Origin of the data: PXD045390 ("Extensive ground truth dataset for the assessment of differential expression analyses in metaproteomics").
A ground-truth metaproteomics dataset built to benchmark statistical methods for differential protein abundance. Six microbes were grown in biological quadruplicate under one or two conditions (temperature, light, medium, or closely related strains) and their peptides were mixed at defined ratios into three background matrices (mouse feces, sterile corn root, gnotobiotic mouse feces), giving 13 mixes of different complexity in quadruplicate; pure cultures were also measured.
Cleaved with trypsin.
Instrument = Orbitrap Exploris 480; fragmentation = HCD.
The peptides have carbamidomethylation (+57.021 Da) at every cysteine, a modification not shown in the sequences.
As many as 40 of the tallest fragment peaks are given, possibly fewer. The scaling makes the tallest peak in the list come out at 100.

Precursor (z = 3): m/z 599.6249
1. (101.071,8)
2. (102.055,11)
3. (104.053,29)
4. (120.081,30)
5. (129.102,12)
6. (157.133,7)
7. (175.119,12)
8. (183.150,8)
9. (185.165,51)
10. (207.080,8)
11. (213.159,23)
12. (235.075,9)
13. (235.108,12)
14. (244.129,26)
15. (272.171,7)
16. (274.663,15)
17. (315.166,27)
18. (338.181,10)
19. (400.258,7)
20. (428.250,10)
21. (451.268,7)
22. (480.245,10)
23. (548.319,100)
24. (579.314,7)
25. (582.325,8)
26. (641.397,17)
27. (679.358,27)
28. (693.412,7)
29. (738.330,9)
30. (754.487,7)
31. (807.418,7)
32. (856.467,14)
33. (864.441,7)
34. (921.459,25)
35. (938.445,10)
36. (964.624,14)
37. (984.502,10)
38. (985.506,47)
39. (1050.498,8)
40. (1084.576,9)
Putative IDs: {"SGVAIN[Deamidated]GFEGGQMPIYR": "95%"}
Mods: deamidation on N6 | Elemental formula: C79H121N21O25S | Calculated mass: 1795.8563 Da | Bond coverage: 12 of 16 | Precursor neutral mass: 1795.853 Da
Fragment assignments: [(175.12, "y1"), (338.18, "y2"), (451.27, "y3"), (548.32, "y4"), (274.66, "y4 2+"), (679.36, "y5"), (807.42, "y6"), (864.44, "y7"), (921.46, "y8"), (1050.50, "y9"), (244.13, "b3"), (315.17, "b4"), (428.25, "b5"), (400.26, "a5"), (101.07, "imm(Q)"), (102.06, "imm(E)"), (104.05, "imm(M)"), (120.08, "imm(F)")]